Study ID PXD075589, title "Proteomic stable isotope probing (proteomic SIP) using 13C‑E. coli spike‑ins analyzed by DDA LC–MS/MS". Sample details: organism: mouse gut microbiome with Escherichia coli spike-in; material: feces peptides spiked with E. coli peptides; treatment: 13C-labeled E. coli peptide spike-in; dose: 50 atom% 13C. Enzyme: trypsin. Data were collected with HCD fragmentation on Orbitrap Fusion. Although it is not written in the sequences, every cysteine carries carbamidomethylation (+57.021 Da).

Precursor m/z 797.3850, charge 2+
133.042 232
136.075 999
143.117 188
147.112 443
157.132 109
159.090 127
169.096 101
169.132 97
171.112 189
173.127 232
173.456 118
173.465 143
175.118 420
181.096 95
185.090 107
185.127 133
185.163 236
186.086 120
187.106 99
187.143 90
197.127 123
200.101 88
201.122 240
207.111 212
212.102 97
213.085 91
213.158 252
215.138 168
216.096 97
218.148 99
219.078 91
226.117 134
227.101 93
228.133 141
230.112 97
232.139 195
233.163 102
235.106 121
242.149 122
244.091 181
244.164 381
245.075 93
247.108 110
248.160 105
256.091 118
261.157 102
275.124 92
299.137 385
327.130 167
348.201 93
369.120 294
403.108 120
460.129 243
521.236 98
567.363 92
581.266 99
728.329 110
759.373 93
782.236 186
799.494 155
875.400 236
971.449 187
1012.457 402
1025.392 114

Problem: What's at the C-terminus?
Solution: R, arginine.

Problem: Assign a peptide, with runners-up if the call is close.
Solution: FSPLHHFFGYEGR - 99%

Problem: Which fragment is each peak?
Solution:
136.075 → immonium Y
175.118 → y1+
207.111 → a2+
232.139 → y2+
235.106 → b2+
348.201 → int. PLH
581.266 → y5+
728.329 → y6+
875.400 → y7+
1012.457 → y8+

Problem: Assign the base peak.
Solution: The ion immonium Y gives the peak at m/z 136.075; it corresponds to the immonium ion of tyrosine.